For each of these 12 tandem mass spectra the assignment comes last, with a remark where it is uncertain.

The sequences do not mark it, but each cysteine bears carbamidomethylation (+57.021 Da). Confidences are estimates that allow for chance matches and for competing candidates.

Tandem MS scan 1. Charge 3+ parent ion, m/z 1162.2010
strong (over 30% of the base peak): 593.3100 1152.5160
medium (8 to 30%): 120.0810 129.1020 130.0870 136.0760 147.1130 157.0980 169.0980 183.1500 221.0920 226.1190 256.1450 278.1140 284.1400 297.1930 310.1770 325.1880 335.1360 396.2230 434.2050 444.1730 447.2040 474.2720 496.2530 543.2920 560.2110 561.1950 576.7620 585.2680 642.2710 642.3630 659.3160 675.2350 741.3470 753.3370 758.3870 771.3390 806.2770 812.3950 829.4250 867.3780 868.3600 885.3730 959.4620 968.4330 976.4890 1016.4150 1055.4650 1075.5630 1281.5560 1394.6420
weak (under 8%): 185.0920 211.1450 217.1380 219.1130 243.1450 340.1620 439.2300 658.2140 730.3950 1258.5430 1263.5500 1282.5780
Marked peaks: nothing assigned
Proposed sequence: unknown

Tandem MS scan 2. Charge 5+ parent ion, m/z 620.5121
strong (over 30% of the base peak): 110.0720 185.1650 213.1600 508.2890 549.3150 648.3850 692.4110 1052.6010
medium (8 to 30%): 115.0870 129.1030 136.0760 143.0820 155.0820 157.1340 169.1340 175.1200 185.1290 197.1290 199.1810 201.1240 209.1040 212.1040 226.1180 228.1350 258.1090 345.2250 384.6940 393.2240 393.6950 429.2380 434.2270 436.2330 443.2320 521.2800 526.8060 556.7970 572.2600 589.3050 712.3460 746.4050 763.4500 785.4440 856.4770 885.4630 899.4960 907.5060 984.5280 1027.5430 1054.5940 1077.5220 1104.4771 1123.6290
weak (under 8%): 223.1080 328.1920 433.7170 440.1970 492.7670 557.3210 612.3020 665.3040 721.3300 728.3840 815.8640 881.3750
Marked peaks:
175.12	y1 +R
436.23	y3 +FN
549.32	y4 +L
648.39	y5 +V
785.44	y6 +H
393.22	y6^2
856.48	y7 +A
1052.60	y9 +PV
526.81	y9^2
1123.63	y10 +A
213.16	b2 +VL
185.17	a2
226.12	PGA internal
258.11	AAD internal
110.07	imm(H)
Proposed sequence: VLAADATAHANSGHPGAPM(ox)GMAPVAHVLFNR at M+2 (confidence 45%) or VLAADATAHANSGHPGAPMGM(ox)APVAHVLFNR at M+2 (confidence 40%)
Protein match: Transketolase (NCU01328, F5HDV2)
Species: Neurospora crassa

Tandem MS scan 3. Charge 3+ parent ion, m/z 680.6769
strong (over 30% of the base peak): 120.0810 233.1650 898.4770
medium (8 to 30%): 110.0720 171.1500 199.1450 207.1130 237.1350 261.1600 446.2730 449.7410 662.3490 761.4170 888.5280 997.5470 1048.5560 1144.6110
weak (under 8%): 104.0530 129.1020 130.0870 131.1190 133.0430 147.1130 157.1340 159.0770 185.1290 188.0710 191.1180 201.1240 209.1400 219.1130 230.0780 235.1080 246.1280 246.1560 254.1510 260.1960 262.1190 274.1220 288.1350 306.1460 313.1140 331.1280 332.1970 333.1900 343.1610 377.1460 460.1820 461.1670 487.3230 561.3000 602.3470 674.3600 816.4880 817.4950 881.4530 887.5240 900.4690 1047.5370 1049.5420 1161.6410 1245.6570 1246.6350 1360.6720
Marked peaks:
246.16	y2 +GR(me)
333.19	y3 +S
446.27	y4 +L
561.30	y5 +D
662.35	y6 +T
761.42	y7 +V
898.48	y8 +H
449.74	y8^2
997.55	y9 +V
1144.61	y10 +F
1245.66	y11 +T
261.16	b2 +IF
332.20	b3 +A
881.45	y8-17
233.17	a2
159.08	AS internal
191.12	FA-28 internal
201.12	VT internal
207.11	SF-28 internal
209.14	VH-28 internal
219.11	FA internal
230.08	ND internal
235.11	SF internal
237.14	VH internal
262.12	FN internal
288.14	FAS-18 internal
306.15	FAS internal
313.11	NDT-18 internal
331.13	NDT internal
377.15	FND internal
110.07	imm(H)
120.08	imm(F)
Proposed sequence: IFASFNDTFVHVTDLSGR(me) (confidence 85%)
Calculated mass: 2039.0112 Da
Share of listed intensity explained: 71%
Protein match: Small ribosomal subunit protein uS11 (rps-14, P19115)
Species: Neurospora crassa

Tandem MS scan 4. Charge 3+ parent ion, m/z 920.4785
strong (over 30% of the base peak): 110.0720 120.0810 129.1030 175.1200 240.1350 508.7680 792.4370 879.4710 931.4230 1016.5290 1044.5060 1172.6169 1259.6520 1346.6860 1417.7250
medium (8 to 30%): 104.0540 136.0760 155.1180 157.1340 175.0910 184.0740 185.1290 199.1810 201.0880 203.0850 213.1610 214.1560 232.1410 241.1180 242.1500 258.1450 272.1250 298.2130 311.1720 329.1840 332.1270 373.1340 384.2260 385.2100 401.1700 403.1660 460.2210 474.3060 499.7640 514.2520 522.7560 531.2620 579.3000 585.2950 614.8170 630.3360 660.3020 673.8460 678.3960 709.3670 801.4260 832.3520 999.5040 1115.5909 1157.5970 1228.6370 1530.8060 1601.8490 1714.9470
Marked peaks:
175.12	y1 +R
474.31	y4 +SLV
678.40	y6 +GF
792.44	y7 +N
879.47	y8 +S
1016.53	y9 +H
508.77	y9^2
1115.59	y10 +V
1172.62	y11 +G
1259.65	y12 +S
630.34	y12^2
1346.69	y13 +S
673.85	y13^2
1417.73	y14 +A
709.37	y14^2
1530.81	y15 +L
1601.85	y16 +A
801.43	y16^2
1714.95	y17 +I
258.15	b2 +KE
329.18	b3 +A
460.22	b4 +M
531.26	b5 +A
660.30	b6 +E
832.35	b8 +GD
931.42	b9 +V
1044.51	b10 +L
522.76	b10^2
1157.60	b11 +I
579.30	b11^2
1228.64	b12 +A
614.82	b12^2
999.50	y9-17
499.76	y9-18^2
240.14	b2-18
241.12	b2-17
311.17	b3-18
157.13	IA-28 internal
175.09	AM-28 internal
185.13	IA internal
201.09	EA internal
203.09	AM internal
213.16	VL internal
272.13	GDV internal
298.21	LIA internal
332.13	EAM internal
373.13	AEGD internal
385.21	GDVL internal
401.17	EGDV internal
403.17	EAMA internal
104.05	imm(M)
110.07	imm(H)
120.08	imm(F)
Proposed sequence: KEAMAEGDVLIALASSGVHSNGFSLVR at M+1 (confidence 99%)
Calculated mass: 2757.4120 Da
Share of listed intensity explained: 84%
Protein match: Phosphoribosylformylglycinamidine cyclo-ligase (NCU00177, Q7RXB0)
Species: Neurospora crassa

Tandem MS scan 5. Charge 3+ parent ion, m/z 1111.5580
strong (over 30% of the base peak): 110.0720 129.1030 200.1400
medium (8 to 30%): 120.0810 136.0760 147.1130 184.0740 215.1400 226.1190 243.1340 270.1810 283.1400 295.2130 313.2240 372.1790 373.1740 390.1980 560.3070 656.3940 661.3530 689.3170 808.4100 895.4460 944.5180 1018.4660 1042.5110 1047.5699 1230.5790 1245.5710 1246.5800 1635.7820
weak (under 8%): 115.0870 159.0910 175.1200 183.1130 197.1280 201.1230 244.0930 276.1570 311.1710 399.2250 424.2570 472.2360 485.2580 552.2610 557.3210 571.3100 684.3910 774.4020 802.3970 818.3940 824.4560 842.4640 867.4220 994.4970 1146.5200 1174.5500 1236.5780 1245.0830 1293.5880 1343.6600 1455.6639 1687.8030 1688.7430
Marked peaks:
147.11	y1 +K
276.16	y2 +E
390.20	y3 +N
560.31	y5 +GL
661.35	y6 +T
808.41	y7 +F
895.45	y8 +S
1042.51	y9 +F
1230.58	y11 +GM
1343.66	y12 +I
1687.80	y15 +TDQ
1245.08	y22^2
200.14	b2 +AK
313.22	b3 +L
571.31	b5 +EE
684.39	b6 +L
842.46	b8 +GT
994.50	b18^2
129.10	y1-18
373.17	y3-17
1236.58	y22-17^2
183.11	b2-17
295.21	b3-18
424.26	b4-18
824.46	b8-18
656.39	a6
197.13	IT-18 internal
215.14	IT internal
243.13	LE internal
244.09	DQ internal
372.18	LEE internal
485.26	LEEL internal
552.26	PGPWN internal
689.32	PGPWNH internal
110.07	imm(H)
120.08	imm(F)
159.09	imm(W)
Proposed sequence: AKLEELGTPGPWNHITDQIGMFSFTGLNEK at M+2 (confidence 99%)
Calculated mass: 3329.6391 Da
Share of listed intensity explained: 70%
Protein match: Aspartate aminotransferase (NCU07941, Q7S9X7)
Species: Neurospora crassa

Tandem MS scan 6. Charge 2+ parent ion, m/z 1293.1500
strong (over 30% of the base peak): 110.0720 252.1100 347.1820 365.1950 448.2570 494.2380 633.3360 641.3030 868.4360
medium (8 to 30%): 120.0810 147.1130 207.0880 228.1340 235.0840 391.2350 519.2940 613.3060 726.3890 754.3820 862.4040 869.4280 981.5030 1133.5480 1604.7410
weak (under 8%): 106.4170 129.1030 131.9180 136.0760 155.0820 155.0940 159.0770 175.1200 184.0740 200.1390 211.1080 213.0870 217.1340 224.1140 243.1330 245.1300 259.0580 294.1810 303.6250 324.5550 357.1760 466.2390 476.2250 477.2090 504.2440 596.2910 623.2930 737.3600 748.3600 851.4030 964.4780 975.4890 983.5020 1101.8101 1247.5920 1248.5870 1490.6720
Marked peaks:
147.11	y1 +K
294.18	y2 +F
391.24	y3 +P
448.26	y4 +G
519.29	y5 +A
633.34	y6 +N
748.36	y7 +D
862.40	y8 +N
975.49	y9 +L
1133.55	y11 +GT
1247.59	y12 +N
1490.67	y14 +NE
252.11	b2 +HN
365.20	b3 +L
494.24	b4 +E
641.30	b5 +F
754.38	b6 +I
868.44	b7 +N
981.50	b8 +I
129.10	y1-18
235.08	b2-17
347.18	b3-18
476.23	b4-18
477.21	b4-17
623.29	b5-18
737.36	b6-17
851.40	b7-17
964.48	b8-17
224.11	a2
466.24	a4
613.31	a5
726.39	a6
155.08	GP internal
159.08	GT internal
200.14	NL-28 internal
217.13	PF-28 internal
228.13	NL internal
243.13	LE internal
245.13	PF internal
357.18	NLE internal
504.24	NLEF internal
110.07	imm(H)
120.08	imm(F)
1248.59	y12 M+1
Proposed sequence: HNLEFINILNENGTLNDNAGPFK at M+1 (confidence 75%) or HNLEFINILNEN(deam)GTLNDNAGPFK (confidence 20%)
Protein match: Valine--tRNA ligase, mitochondrial (cyt-20, P28350)
Species: Neurospora crassa

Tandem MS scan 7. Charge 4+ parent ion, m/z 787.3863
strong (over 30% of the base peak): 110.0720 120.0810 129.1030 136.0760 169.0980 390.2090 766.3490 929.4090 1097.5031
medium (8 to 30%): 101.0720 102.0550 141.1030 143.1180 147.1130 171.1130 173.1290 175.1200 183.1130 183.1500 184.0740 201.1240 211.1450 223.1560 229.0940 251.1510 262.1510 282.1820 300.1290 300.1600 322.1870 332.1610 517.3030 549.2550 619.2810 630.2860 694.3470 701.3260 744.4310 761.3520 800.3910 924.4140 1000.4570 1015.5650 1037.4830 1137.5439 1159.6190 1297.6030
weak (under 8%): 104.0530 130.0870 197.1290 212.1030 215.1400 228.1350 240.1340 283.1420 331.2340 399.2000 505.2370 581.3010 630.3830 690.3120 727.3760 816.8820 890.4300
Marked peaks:
175.12	y1 +R
390.21	y3 +SQ
505.24	y4 +D
619.28	y5 +N
766.35	y6 +F
929.41	y7 +Y
1000.46	y8 +A
1097.50	y9 +P
549.26	y9^2
1297.60	y11 +TV
690.31	b6
761.35	b7 +A
924.41	b8 +Y
816.88	b16-18^2
141.10	PA-28 internal
143.12	LG-28 internal
169.10	PA internal
171.11	LG internal
173.13	TV-28 internal
183.11	TV-18 internal
197.13	VP internal
201.12	TV internal
228.14	LGG internal
229.09	NN internal
300.13	NNA internal
332.16	PAY internal
399.20	VNNA internal
101.07	imm(Q)
102.06	imm(E)
104.05	imm(M)
120.08	imm(F)
136.08	imm(Y)
Proposed sequence: MKETAEAYLGGTVNNAVVTVPAYFNDSQR at M+1 (confidence 65%) or MKETAEAYLGGTVN(deam)NAVVTVPAYFNDSQR (confidence 15%) or MKETAEAYLGGTVNN(deam)AVVTVPAYFNDSQR (confidence 15%)
Protein match: Heat shock 70 kDa protein (hsps-1, Q01233)
Species: Neurospora crassa

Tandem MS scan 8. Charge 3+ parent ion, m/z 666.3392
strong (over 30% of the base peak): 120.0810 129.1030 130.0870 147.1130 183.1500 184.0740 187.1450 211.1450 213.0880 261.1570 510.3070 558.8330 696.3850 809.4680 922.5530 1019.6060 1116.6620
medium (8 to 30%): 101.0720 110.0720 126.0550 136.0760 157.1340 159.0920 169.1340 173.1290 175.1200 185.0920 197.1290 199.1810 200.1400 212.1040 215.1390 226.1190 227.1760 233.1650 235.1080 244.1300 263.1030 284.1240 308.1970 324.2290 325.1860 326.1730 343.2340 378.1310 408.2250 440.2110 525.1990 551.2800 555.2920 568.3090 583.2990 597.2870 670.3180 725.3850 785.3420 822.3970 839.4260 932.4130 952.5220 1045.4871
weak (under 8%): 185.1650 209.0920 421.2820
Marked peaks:
147.11	y1 +K
261.16	y2 +N
408.23	y3 +F
555.29	y4 +F
670.32	y5 +D
785.34	y6 +D
932.41	y7 +F
1045.49	y8 +L
725.39	b6
839.43	b7 +N
952.52	b8 +L
129.10	y1-18
130.09	y1-17
244.13	y2-17
226.12	b2-17
822.40	b7-17
378.13	FDD internal
525.20	FDDF internal
597.29	PD(me)LE(me)N internal
120.08	imm(F)
Proposed sequence: KNPD(me)LE(me)NLLFDDFFNK (confidence 85%)
Calculated mass: 1995.9942 Da
Share of listed intensity explained: 34%
Protein match: 6-phosphogluconate dehydrogenase, decarboxylating (ppm-2, Q7SFZ4)
Species: Neurospora crassa

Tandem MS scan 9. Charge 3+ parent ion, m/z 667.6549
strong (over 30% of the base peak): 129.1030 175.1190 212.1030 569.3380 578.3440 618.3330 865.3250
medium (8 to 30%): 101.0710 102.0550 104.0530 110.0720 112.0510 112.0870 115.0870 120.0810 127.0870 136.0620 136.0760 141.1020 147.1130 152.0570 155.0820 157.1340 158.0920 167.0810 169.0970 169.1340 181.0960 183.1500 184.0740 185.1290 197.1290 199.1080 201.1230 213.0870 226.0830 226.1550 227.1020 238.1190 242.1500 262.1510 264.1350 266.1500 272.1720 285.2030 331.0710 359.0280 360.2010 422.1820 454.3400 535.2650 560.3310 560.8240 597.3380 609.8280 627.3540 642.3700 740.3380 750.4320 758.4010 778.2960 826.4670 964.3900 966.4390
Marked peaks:
175.12	y1 +R
262.15	y2 +S
422.18	y3 +C
535.27	y4 +I
778.30	y5 +Y(ph)
865.33	y6 +S
964.39	y7 +V
454.34	b4
826.47	b7 +ENE
158.09	y1-17
169.13	b3-18^2
102.06	imm(E)
112.09	imm(R-17)
136.08	imm(Y)
Proposed sequence: KILVENEPNVSY(ph)ICSR (confidence 99%)
Calculated mass: 1999.9438 Da
Share of listed intensity explained: 25%
Protein match: Protein kinase gsk3 (prk-1, V5ILY7)
Species: Neurospora crassa

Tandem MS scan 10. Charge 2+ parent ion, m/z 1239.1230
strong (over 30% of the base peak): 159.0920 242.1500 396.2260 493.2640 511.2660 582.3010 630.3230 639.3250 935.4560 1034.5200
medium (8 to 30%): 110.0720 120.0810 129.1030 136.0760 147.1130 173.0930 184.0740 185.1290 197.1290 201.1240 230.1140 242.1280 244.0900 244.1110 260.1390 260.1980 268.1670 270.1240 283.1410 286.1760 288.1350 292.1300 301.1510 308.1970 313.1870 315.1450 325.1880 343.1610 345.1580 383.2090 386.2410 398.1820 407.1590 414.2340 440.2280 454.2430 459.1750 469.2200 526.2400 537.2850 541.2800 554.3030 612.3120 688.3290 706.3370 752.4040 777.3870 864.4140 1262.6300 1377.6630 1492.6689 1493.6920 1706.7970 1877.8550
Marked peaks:
147.11	y1 +K
493.26	y5
630.32	y6 +H
777.39	y7 +F
864.41	y8 +S
935.46	y9 +A
1034.52	y10 +V
1262.63	y12 +LD
1377.66	y13 +D
1492.67	y14 +D
1706.80	y16 +TI
242.15	b3 +GAL
313.19	b4 +A
414.23	b5 +T
129.10	y1-18
612.31	y6-18
396.23	b5-18
582.30	b6-18
639.33	b7-18
752.40	b8-18
386.24	a5
173.09	AT internal
185.13	AL internal
260.14	TW-28 internal
268.17	LAT-18 internal
270.12	TW-18 internal
286.18	LAT internal
288.14	TW internal
345.16	TWG internal
459.18	DDLD internal
110.07	imm(H)
120.08	imm(F)
159.09	imm(W)
Proposed sequence: GALATWGLTIDDLDVASFHGTSTK at M+1 (confidence 99%)
Calculated mass: 2475.2282 Da
Share of listed intensity explained: 65%
Protein match: Fatty acid synthase subunit alpha (cel-1, V5IMT9)
Species: Neurospora crassa

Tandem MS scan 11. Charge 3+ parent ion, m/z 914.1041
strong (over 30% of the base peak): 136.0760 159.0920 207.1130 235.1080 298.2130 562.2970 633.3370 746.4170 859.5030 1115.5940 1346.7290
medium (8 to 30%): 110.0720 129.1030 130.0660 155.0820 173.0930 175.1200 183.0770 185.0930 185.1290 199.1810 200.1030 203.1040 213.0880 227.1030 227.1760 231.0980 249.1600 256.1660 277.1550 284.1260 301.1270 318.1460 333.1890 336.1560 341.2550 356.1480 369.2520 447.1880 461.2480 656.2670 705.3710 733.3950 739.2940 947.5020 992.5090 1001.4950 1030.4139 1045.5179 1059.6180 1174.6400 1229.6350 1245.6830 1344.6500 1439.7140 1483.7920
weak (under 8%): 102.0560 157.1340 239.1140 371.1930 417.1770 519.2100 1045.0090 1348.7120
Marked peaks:
175.12	y1 +R
333.19	y3 +SA
461.25	y5 +GA
562.30	y6 +T
633.34	y7 +A
746.42	y8 +L
859.50	y9 +I
1059.62	y11 +SI
1174.64	y12 +D
1245.68	y13 +A
1346.73	y14 +T
1483.79	y15 +H
1001.50	y19^2
1045.01	y20^2 +S
235.11	b2 +YA
336.16	b3 +T
733.40	y15-18^2
318.15	b3-18
447.19	b4-18
207.11	a2
155.08	AT-18 internal
157.13	LA-28 internal
173.09	AT internal
185.09	SP internal
185.13	LA internal
199.18	II-28 internal
203.10	TE-28 internal
213.09	TE-18 internal
227.10	PE internal
227.18	II internal
231.10	TE internal
239.11	HT internal
298.21	ILA internal
356.15	PEE internal
417.18	TEW internal
519.21	PEEY internal
656.27	PEEYH internal
102.06	imm(E)
110.07	imm(H)
136.08	imm(Y)
159.09	imm(W)
1045.52	y20^2 M+1
Proposed sequence: YATEWSPEEYHTADSIILATGASAR at M+1 (confidence 99%)
Calculated mass: 2738.2824 Da
Share of listed intensity explained: 78%
Protein match: Thioredoxin reductase (cys-9, P51978)
Species: Neurospora crassa

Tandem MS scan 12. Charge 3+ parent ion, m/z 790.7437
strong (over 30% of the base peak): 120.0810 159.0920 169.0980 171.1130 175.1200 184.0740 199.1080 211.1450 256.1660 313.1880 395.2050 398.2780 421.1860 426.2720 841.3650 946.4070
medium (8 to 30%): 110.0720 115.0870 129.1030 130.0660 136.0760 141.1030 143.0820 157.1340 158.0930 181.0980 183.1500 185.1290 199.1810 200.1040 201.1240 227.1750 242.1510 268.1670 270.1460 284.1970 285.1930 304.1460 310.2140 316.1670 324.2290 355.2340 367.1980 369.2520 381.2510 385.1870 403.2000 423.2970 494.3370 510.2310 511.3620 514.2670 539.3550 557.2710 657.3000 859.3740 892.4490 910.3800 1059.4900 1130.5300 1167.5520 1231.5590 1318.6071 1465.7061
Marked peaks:
175.12	y1 +R
395.21	y3 +GY
510.23	y4 +D
657.30	y5 +F
859.37	y6 +W(ox)
946.41	y7 +S
1059.49	y8 +L
1130.53	y9 +A
1318.61	y11 +ST
143.08	b2 +AA
256.17	b3 +L
369.25	b4 +L
426.27	b5 +G
539.36	b6 +L
158.09	y1-17
841.37	y6-18
421.19	y6-18^2
115.09	a2
398.28	a5
511.36	a6
141.10	PA-28 internal
157.13	AL-28 internal
169.10	PA internal
171.11	LG internal
181.10	PT-18 internal
183.15	LP-28 internal
185.13	AL internal
199.11	PT internal
199.18	LL-28 internal
201.12	LS internal
211.15	LP internal
227.18	LL internal
268.17	GLP internal
270.15	TPA internal
284.20	LLG internal
316.17	PAF internal
355.23	ALLG internal
367.20	PTPA internal
381.25	LGLP internal
385.19	LSW(ox)-18 internal
403.20	LSW(ox) internal
514.27	PTPAF internal
120.08	imm(F)
136.08	imm(Y)
159.09	imm(W)
Proposed sequence: AALLGLPTPAFSTALSW(ox)FDGYR (confidence 90%)
Calculated mass: 2369.2056 Da
Share of listed intensity explained: 80%
Protein match: 6-phosphogluconate dehydrogenase, decarboxylating (ppm-2, Q7SFZ4)
Species: Neurospora crassa

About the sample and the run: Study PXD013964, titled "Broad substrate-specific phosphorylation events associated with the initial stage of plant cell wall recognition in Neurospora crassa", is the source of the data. The biological material was derived from Neurospora crassa. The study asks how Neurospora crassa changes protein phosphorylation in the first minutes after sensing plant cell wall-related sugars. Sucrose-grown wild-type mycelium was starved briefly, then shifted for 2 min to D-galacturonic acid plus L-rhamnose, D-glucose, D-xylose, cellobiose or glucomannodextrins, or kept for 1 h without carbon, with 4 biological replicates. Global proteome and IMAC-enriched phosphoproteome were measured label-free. For digestion, trypsin was used. Acquisition instrument: Q Exactive.